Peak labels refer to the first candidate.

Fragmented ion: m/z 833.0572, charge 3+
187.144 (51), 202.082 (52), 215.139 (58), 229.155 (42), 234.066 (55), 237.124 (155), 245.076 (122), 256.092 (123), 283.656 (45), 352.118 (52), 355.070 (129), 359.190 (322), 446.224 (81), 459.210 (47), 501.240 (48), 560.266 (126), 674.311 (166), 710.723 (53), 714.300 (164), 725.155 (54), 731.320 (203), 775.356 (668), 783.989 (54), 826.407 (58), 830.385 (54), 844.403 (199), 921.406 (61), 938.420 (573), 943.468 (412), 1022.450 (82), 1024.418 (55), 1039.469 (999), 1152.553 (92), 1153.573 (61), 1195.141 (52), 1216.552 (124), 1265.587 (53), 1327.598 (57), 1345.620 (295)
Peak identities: y3 (359.190); y4 (446.224); y5 (560.266); y6 (674.311); y7 (775.356); y8 (938.420); y9 (1039.469); y10 (1152.553); b7 (731.320); b8 (844.403); b9 (943.468); b13 (1345.620); y9-NH3 (1022.450); b7-NH3 (714.300); b13-H2O (1327.598); internal IT-CO (187.144); internal NS (202.082); internal IT (215.139); internal DE (245.076); internal TDEI (459.210)
Rank 1: LN[+0.9840]GTTNEIVGTDEITYTNNSPDK (good)
Formula: C104H165N27O44
Mass error: -0.2 ppm
Share of listed intensity explained: 78%
Bonds covered: 11 of 22
Precursor neutral mass: 2496.150 Da

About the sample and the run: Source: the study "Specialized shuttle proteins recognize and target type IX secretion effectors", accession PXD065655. The sample was obtained from Flavobacterium johnsoniae. Sample details: strain: CJ1827 (streptomycin-resistant derivative of ATCC 17061); material: cell lysate; medium: Casitone Yeast Extract (CYE); extract: anti-GFP co-immunoprecipitation after DSSO cross-linking. For digestion, trypsin was used. Instrument of acquisition: Q Exactive Plus. Peaks come from MaxQuant's processed lists, in which most multiply charged fragments are given as 1+.